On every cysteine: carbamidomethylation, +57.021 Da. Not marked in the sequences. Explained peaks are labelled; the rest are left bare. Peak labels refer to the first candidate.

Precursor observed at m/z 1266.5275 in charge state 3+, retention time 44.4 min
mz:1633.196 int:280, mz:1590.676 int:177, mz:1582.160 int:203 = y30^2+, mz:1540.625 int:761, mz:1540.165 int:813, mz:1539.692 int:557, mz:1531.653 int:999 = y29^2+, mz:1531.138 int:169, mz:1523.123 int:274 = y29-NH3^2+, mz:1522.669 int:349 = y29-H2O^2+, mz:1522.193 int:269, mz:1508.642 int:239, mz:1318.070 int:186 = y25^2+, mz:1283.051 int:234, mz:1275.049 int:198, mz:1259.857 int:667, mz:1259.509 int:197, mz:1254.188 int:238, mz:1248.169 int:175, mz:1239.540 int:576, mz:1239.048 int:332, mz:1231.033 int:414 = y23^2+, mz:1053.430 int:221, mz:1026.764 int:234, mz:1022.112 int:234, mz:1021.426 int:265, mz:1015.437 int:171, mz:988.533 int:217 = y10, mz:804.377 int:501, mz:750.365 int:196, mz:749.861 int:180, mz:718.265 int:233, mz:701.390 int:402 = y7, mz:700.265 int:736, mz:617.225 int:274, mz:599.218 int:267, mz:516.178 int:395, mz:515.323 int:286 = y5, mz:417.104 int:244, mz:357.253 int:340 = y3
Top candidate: CGSEVTTPENSSSPGMMDMHDDNSNQSSIADASPIK as its M+1 isotope (0.30); CGSEVTTPEN(deam)SSSPGMMDMHDDNSNQSSIADASPIK (0.25)
The 1 Da shift has two readings: isotope or deamidation.

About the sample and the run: Sample species: Homo sapiens. Protein digestion was performed with trypsin. The method of fragmentation was HCD.